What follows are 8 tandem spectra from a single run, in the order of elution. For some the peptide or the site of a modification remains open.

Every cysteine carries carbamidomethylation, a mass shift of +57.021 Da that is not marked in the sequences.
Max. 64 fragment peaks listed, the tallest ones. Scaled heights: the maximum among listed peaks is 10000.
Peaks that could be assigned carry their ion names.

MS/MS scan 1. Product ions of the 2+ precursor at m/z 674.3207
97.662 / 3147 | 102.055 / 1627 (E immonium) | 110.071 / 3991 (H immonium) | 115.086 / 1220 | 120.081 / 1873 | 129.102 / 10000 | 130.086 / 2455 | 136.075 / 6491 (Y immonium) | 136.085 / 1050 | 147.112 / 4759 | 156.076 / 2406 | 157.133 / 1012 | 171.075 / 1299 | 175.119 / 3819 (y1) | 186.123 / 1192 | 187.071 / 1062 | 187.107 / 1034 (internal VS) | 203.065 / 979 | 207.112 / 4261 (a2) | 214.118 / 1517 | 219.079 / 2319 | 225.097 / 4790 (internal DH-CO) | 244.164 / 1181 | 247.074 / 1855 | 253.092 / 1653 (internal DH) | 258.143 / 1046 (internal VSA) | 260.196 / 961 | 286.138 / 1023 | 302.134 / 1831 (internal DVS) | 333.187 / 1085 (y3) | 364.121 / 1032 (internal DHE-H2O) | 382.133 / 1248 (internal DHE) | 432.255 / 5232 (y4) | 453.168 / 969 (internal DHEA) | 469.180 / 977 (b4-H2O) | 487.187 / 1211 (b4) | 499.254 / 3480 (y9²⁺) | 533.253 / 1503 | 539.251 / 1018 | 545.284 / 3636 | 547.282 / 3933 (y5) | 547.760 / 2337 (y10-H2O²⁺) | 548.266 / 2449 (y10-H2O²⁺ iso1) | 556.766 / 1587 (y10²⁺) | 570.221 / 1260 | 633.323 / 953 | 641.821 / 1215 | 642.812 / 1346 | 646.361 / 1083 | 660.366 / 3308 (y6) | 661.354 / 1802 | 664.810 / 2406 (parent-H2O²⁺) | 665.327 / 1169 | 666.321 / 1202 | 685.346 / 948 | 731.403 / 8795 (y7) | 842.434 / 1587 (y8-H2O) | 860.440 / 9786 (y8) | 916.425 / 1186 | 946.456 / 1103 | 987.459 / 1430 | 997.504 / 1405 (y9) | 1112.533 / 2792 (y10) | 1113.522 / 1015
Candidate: AYDHEAIDVSAR at M+1
Confidence in the match: confident

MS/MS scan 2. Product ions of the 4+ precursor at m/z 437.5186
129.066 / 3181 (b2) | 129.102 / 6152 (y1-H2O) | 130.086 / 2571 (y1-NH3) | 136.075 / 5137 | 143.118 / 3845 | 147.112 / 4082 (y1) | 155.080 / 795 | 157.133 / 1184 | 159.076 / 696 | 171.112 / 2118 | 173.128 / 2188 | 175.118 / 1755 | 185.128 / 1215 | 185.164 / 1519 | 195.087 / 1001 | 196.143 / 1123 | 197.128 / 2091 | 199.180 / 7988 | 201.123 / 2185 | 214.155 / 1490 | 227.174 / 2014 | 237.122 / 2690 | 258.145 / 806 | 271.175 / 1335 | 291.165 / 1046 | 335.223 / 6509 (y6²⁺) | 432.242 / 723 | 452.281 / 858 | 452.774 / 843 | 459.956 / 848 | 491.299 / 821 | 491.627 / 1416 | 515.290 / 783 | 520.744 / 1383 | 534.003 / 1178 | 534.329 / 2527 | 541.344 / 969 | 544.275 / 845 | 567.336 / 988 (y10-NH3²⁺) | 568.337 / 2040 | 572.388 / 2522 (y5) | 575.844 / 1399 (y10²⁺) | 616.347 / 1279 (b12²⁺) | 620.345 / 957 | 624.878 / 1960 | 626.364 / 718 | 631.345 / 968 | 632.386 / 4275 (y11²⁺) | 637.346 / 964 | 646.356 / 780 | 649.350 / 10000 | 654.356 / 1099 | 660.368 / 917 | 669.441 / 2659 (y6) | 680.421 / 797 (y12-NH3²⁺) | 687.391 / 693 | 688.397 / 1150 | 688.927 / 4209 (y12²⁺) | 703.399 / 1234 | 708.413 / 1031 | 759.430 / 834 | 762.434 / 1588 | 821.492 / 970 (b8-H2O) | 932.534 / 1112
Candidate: GAQIILSRTHPGLVRK at M+1
Confidence in the match: confident

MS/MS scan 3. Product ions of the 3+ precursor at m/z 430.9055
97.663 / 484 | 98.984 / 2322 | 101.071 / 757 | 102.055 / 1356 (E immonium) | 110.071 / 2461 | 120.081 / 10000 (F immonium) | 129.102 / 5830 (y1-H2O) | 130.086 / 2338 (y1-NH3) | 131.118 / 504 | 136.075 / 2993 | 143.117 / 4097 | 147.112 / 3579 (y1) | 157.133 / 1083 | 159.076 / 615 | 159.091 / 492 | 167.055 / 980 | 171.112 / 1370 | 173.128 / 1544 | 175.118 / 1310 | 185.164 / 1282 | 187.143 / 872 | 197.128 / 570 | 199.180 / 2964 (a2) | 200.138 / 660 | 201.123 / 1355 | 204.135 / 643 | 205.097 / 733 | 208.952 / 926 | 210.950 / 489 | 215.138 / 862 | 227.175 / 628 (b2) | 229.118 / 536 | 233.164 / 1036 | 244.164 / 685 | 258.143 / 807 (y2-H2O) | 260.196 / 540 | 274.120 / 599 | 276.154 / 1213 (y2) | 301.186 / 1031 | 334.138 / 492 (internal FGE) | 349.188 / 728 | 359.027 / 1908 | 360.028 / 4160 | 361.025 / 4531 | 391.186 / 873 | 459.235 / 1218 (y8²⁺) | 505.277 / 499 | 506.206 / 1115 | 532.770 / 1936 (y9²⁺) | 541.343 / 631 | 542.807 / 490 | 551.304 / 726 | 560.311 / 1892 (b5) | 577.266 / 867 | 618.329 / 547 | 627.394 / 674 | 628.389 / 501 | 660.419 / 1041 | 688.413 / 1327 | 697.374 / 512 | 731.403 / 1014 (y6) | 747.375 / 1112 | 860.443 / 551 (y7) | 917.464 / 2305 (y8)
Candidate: ILFGEIERGQ[Deamidated]K
Confidence in the match: tentative
Competing matches: ILFGELERGQ[Deamidated]K (tentative)

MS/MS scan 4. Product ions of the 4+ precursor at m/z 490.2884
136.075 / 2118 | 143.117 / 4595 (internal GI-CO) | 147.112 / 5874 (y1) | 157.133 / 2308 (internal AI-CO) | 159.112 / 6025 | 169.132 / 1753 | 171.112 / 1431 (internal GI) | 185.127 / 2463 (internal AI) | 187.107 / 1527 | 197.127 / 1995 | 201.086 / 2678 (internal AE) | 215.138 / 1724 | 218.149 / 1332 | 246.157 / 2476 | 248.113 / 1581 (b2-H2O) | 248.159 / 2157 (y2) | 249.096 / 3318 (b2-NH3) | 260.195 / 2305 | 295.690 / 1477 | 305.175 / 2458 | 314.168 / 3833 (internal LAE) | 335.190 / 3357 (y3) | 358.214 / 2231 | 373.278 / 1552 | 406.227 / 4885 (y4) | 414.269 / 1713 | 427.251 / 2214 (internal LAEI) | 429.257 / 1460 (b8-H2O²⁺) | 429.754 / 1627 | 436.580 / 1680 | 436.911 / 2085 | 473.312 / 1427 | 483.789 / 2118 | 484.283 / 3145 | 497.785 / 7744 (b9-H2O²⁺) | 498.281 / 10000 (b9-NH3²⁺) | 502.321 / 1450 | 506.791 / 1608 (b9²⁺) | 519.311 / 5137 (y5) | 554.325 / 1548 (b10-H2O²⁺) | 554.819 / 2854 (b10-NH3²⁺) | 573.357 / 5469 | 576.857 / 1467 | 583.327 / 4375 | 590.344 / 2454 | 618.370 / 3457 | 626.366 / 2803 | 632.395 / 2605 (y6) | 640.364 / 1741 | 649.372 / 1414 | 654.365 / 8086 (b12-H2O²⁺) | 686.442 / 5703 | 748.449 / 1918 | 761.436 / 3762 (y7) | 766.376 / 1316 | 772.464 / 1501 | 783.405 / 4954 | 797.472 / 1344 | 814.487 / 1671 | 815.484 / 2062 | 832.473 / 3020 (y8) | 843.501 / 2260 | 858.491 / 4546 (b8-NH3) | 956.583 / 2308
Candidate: QHVGIRAIHLAEILASTK at M+1
Confidence in the match: confident

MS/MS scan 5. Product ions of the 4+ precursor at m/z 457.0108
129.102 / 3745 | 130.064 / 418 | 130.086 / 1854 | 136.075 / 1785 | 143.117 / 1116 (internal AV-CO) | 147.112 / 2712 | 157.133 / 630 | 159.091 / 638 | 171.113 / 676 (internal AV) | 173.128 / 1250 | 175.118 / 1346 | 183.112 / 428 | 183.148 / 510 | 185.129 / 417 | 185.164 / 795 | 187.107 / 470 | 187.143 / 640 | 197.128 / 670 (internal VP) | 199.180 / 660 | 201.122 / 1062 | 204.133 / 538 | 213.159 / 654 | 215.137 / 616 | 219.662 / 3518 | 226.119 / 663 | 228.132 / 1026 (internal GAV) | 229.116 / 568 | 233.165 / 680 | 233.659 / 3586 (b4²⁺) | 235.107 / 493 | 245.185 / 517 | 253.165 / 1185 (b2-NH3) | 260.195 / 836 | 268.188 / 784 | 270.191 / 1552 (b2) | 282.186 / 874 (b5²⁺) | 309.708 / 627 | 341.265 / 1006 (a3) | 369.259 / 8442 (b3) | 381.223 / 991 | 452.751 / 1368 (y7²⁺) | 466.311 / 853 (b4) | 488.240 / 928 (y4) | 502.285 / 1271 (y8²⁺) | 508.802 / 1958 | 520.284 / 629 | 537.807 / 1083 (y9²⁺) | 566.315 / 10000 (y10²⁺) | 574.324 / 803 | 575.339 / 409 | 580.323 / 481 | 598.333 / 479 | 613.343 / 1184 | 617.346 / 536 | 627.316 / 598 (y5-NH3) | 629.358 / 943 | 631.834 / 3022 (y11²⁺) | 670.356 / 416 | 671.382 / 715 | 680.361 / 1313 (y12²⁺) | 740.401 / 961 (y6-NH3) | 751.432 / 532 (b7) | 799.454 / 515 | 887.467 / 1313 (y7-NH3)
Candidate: LRVPPMGAVFLRPSRD[Methyl]
Confidence in the match: tentative
Competing matches: LRVPPMGAVFLRPSR[Methyl]D (doubtful)

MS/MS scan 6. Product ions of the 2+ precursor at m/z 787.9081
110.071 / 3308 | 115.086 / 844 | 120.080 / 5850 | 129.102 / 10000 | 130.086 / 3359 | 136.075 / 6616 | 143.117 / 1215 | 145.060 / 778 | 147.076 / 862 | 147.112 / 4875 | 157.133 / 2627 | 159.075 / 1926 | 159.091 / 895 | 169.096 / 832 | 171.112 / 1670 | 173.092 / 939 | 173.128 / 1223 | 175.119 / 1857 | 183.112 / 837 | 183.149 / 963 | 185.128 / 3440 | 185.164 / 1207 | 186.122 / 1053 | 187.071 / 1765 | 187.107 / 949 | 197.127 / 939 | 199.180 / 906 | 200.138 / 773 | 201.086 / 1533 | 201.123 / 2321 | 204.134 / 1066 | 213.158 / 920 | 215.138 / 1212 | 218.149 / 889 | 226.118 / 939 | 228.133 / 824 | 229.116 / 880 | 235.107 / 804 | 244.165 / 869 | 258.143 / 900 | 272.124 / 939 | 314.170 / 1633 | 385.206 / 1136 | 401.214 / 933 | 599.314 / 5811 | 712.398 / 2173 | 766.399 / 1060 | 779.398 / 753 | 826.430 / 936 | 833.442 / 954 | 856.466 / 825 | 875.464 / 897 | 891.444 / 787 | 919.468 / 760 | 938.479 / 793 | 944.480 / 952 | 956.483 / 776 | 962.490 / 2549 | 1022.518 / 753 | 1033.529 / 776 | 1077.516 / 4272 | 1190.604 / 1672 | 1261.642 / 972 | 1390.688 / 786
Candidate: no reliable match

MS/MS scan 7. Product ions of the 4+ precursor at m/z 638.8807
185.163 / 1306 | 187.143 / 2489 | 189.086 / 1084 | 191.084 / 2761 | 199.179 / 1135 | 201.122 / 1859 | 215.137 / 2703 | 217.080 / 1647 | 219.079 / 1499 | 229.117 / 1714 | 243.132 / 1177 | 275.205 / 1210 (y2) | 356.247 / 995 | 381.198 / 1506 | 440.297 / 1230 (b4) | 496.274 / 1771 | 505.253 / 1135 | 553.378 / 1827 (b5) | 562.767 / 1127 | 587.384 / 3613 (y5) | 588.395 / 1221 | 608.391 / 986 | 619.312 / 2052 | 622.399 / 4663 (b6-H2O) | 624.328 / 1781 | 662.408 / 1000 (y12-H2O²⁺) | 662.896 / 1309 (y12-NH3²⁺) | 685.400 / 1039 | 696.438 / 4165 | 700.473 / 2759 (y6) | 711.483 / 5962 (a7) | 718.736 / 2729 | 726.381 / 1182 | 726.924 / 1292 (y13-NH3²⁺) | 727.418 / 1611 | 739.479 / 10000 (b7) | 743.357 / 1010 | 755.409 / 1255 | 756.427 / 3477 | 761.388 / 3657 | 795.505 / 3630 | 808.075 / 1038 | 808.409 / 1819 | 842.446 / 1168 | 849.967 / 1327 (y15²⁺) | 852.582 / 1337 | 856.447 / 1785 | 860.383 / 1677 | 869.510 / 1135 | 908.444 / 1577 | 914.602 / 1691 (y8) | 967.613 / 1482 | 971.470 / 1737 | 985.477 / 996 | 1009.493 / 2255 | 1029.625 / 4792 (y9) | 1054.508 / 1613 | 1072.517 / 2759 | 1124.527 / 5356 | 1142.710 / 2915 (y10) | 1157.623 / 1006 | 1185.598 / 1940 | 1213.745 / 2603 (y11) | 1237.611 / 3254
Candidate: LRGILSVLDNQQAIDTLIAQLKK at M+2
Confidence in the match: confident

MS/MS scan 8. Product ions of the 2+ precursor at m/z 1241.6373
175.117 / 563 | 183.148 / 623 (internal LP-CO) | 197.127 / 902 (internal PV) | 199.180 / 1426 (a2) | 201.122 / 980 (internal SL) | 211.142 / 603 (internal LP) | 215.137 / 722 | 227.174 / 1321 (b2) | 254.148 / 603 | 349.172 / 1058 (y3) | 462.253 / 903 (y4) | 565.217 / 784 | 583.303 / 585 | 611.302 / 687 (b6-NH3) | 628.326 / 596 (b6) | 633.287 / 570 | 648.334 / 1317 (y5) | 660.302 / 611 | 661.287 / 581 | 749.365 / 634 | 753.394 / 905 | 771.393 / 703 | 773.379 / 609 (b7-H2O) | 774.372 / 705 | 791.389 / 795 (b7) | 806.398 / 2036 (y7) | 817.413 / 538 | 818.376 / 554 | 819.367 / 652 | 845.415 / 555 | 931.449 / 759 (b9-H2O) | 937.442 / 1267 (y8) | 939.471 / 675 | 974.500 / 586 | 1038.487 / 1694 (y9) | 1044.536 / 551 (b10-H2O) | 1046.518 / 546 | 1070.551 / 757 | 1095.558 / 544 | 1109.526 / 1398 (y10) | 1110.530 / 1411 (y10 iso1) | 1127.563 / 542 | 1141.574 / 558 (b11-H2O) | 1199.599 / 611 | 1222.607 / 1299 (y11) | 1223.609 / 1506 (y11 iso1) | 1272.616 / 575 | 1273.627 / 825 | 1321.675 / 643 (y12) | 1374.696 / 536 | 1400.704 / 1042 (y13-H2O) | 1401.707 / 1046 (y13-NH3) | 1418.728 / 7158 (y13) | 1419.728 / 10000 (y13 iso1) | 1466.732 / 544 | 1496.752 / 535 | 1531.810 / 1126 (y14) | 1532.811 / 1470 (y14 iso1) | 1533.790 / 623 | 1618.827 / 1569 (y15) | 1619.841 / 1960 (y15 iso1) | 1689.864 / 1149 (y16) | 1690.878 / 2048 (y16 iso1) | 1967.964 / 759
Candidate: LIASENYASLPVLATMGTWLSDK at M+2
Confidence in the match: confident

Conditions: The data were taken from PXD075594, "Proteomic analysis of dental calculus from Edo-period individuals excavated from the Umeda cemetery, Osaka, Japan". Conditions of this sample: organism: Homo sapiens; material: dental calculus (archaeological). Protein cleavage by trypsin. Acquisition details: instrument Q Exactive Plus, fragmentation HCD.